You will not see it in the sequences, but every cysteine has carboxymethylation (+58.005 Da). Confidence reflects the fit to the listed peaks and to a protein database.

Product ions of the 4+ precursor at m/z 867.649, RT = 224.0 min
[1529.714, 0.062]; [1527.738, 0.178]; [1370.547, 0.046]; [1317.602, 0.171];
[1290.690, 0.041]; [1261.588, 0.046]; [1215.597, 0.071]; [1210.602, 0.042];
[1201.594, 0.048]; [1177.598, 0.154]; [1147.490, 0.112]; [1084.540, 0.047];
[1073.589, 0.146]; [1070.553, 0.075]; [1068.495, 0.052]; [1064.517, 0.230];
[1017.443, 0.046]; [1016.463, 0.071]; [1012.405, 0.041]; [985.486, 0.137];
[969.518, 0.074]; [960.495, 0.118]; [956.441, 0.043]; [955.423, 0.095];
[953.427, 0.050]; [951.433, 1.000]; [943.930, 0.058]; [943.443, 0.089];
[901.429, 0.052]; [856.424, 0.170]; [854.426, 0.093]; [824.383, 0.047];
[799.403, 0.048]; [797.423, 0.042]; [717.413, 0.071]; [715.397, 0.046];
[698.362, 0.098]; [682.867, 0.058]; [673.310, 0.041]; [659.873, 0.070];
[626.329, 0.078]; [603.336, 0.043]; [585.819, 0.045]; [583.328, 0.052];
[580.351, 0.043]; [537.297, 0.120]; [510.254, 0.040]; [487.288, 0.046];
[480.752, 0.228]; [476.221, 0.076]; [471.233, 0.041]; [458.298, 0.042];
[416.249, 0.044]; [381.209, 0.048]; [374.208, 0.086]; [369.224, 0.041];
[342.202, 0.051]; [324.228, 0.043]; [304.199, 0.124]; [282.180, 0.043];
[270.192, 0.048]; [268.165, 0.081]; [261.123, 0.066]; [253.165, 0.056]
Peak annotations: 583.33 y5, 698.36 b6, 797.42 b7, 799.40 y7, 856.42 y8, 985.49 b9, 1017.44 b19-NH3++, 1070.55 y10, 1201.59 y11, 1210.60 b12-H2O
Match: YAHLNVVGMVGSIDNDFCGTDMTIGTDSALHR (confidence 90%)
Modifications: only the fixed ones
Chemical formula: C146H227N41O51S3
Monoisotopic mass: 3466.5592 Da
Share of listed intensity explained: 13%
Bond coverage: 8 of 31
Taxon: Callithrix jacchus
Residues whose order the peaks leave open: Y1-V6, G8-M9, V10-D21, T23-I24, T26-D27, S28-R32

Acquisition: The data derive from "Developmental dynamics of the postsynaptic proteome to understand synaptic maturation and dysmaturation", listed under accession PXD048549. Species listed for the study: Callithrix jacchus and Mus musculus. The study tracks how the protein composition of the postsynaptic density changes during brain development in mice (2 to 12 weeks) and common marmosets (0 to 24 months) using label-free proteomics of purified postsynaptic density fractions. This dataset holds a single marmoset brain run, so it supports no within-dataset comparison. Recorded for this sample: health: normal; time: adult; extract: postsynaptic density fraction. The protease used was trypsin. Which instrument and fragmentation? Q Exactive HF-X and HCD.